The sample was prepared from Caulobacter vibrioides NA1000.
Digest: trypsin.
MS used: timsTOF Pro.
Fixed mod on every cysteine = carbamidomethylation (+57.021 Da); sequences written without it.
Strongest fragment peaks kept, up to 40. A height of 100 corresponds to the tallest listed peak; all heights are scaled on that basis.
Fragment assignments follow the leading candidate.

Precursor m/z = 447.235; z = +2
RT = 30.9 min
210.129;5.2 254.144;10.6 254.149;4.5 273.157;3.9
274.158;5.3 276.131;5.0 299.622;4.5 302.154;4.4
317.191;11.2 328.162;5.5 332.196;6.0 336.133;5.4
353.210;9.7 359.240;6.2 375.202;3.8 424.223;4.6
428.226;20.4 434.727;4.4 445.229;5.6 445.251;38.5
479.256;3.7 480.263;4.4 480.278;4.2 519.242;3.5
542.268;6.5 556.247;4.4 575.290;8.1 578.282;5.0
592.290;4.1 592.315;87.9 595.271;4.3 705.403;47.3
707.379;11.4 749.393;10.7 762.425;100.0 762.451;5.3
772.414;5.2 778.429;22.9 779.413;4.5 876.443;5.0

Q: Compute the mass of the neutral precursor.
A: The expression (m/z − 1.00728) × 2 evaluates to 892.455 Da.

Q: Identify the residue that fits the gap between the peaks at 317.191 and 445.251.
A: The separation is 128.060, consistent with glutamine (Q) at residue mass 128.059.

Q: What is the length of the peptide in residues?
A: It has 8 residues.

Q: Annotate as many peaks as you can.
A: 317.191 -> y3 +AAR, 445.251 -> y4 +Q, 592.315 -> y5 +F, 705.403 -> y6 +L, 353.210 -> y6^2, 762.425 -> y7 +G, 302.154 -> b3 +MGL, 428.226 -> y4-NH3, 575.290 -> y5-NH3, 274.158 -> a3

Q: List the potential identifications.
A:
1. MGLFQAAR | very strong, 99%